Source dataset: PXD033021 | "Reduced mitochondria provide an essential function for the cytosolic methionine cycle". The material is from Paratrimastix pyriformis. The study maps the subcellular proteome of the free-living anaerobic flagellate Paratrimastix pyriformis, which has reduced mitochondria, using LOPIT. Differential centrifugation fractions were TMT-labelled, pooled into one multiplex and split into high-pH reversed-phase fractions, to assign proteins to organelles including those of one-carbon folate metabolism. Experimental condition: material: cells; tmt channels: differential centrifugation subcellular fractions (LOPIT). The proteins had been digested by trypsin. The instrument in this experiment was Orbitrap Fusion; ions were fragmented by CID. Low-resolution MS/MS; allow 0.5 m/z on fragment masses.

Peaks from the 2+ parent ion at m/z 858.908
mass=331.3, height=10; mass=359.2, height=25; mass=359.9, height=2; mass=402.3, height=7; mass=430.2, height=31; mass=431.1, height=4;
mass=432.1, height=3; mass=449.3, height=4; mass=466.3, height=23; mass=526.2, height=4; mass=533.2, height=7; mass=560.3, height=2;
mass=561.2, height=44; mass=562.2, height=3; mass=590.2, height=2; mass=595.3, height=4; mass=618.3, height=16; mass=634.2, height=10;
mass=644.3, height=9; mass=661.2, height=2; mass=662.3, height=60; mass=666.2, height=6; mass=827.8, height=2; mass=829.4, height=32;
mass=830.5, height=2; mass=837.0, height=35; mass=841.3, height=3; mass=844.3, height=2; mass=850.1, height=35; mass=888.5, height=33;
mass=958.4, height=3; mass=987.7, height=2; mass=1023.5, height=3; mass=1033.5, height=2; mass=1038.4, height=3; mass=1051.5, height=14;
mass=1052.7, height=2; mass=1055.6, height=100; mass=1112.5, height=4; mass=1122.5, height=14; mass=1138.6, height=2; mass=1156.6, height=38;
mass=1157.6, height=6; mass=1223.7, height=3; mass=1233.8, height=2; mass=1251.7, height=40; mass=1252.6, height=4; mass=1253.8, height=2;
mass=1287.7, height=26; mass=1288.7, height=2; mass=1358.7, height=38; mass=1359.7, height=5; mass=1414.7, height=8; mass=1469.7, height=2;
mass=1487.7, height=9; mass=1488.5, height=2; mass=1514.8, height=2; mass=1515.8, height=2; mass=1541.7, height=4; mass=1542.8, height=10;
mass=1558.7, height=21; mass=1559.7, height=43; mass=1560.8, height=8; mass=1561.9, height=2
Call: [TMT6plex]-EAMTPEYAEYQR
Match confidence: 99%
Mods: a TMT 6/10/11-plex tag on the N-terminus | Molecular formula: C72[13C]4H114N17[15N]O25S | Calculated mass: 1715.8028 Da | Matched intensity: 79% | Source protein: Serine hydroxymethyltransferase (PAPYR_1430, M4QUY1) | Protein positions: 316-327 | Species: Paratrimastix pyriformis | Measured neutral mass: 1715.801 Da | Order not fixed by the main ion series: none
Fragment ions: a1 331.3; b1 359.2; a2 402.3; b2 430.2; b2 M+1 431.1; y3-NH3 449.3; y3 466.3; a3 533.2; b3 561.2; b3 M+1 562.2; y4 595.3; a4 634.2; b4-H2O or y10++ 644.3; b4 662.3; y5 666.2; y6 829.4; y6 M+1 830.5; prec-H2O++ 850.1; b6 888.5; y7 958.4; a7 1023.5; b7-H2O 1033.5; y8-NH3 1038.4; b7 1051.5; b7 M+1 1052.7; y8 1055.6; b8 1122.5; y9-H2O 1138.6; y9 1156.6; y9 M+1 1157.6; a9 1223.7; b9 1251.7; b9 M+1 1252.6; y10 1287.7; y10 M+1 1288.7; y11 1358.7; y11 M+1 1359.7; b10 1414.7; b11 1542.8